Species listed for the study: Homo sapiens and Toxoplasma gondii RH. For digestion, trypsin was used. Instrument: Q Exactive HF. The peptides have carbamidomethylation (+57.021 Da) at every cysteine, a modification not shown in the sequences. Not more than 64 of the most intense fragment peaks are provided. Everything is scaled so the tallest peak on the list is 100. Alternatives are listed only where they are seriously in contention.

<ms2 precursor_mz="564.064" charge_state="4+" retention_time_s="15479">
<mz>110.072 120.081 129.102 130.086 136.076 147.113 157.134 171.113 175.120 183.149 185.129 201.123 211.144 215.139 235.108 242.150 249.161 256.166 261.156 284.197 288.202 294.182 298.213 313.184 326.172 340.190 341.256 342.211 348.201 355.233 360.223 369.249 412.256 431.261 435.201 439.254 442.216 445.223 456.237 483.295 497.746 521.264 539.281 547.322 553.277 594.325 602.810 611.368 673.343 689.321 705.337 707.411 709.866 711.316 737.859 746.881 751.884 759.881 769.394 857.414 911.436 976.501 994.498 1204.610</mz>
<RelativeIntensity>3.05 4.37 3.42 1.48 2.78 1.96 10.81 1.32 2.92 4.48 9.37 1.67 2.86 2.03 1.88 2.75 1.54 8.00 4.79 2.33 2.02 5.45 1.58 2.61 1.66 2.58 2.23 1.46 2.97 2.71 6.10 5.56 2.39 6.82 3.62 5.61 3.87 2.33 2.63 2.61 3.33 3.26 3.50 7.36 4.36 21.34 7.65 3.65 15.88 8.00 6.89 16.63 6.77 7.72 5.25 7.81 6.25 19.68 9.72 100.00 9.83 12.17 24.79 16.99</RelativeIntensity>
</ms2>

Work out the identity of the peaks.
110.072 H immonium; 120.081 F immonium; 129.102 y1-H2O; 130.086 y1-NH3; 147.113 y1; 157.134 a2; 183.149 int. PL-CO; 185.129 b2; 211.144 int. PL; 256.166 b3; 294.182 y2; 298.213 int. LAL; 326.172 int. LDP; 341.256 a4; 348.201 int. PLH; 369.249 b4; 435.201 int. PAHE; 439.254 int. PLLD; 497.746 y8++; 602.810 y10++; 689.321 y5; 857.414 y7; 1204.610 y10

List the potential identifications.
ALALIEPLLDPLHPAHEEFK 99%